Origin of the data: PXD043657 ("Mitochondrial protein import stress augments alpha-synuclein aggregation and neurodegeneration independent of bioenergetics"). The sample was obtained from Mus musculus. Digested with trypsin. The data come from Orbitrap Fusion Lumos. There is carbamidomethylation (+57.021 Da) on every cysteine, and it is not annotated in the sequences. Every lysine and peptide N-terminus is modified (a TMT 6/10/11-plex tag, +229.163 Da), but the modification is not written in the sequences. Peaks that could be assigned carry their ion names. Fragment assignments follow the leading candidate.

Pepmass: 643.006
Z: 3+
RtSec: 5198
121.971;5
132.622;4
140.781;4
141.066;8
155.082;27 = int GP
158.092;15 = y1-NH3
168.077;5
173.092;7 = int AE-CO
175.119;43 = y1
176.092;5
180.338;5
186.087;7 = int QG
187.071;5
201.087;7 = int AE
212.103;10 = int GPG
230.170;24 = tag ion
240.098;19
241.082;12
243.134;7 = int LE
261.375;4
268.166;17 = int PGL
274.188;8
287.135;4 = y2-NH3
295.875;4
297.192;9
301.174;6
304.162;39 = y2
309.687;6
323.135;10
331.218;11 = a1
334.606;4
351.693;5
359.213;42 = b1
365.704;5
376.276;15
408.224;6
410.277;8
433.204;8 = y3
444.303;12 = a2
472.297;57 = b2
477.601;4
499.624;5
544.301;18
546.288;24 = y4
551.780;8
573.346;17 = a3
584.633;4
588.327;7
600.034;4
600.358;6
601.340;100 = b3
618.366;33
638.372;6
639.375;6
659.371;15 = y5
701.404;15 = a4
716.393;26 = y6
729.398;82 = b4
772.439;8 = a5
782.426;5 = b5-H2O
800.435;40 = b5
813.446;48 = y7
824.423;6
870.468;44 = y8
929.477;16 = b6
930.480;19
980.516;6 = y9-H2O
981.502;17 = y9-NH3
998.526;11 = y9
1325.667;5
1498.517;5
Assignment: ELEQAEQGPGLLEER (99%)
Modified residues: only the fixed ones; Monoisotopic mass: 1925.9897 Da; Matched intensity: 73%; Backbone bonds with an ion: 14 of 14; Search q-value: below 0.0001; Protein match: Double C2-like domain-containing protein alpha (Doc2a, Q7TNF0); Taxon: Mus musculus; Measured neutral mass: 1925.996 Da; Residues whose order the peaks leave open: none